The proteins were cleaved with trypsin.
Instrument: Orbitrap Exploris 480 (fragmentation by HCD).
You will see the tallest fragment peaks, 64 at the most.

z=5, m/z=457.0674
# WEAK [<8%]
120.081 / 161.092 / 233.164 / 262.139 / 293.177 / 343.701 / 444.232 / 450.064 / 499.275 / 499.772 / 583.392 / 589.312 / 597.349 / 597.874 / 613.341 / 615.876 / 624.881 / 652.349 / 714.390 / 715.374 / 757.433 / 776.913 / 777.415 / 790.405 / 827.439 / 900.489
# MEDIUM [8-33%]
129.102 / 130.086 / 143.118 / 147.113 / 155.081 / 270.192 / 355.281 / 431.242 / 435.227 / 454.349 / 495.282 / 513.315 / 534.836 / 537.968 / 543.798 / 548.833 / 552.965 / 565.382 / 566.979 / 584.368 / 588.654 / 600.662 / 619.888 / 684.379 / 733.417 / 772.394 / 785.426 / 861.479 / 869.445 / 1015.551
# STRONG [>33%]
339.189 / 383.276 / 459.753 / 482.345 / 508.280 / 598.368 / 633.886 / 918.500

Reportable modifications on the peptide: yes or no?
Nope.

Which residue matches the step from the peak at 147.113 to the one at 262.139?
The gap is 115.026, which matches aspartate (D), residue mass 115.027.

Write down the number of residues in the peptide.
Residue count: 22.

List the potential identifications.
RLLVTSQARAVAPGGATRLTDK 99%

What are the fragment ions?
383.276 [b3] | 508.280 [y10^2] | 339.189 [y10^3] | 482.345 [b4] | 633.886 [b12^2] | 459.753 [y9^2] | 918.500 [y9] | 598.368 [b11^2] | 600.662 [y18^3] | 566.979 [y17^3] | 147.113 [y1] | 355.281 [a3] | 548.833 [b10^2] | 130.086 [y1-NH3] | 270.192 [b2] | 454.349 [a4] | 1015.551 [y10] | 129.102 [y1-H2O] | 537.968 [y16^3] | 861.479 [y8] | 431.242 [y8^2] | 495.282 [y15^3] | 733.417 [y6] | 543.798 [y11^2] | 513.315 [b9^2] | 565.382 [b5-H2O] | 155.081 [internal-PG] | 499.772 [y10-NH3^2] | 583.392 [b5] | 262.139 [y2] | 233.164 [b4-NH3^2] | 624.881 [b12-H2O^2] | 499.275 [y10-H2O^2] | 900.489 [y18^2]

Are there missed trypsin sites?
Yes: after R1, R9 and R18 (3 in all).

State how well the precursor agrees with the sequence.
The computed m/z is 457.0678; the error is therefore -0.9 ppm.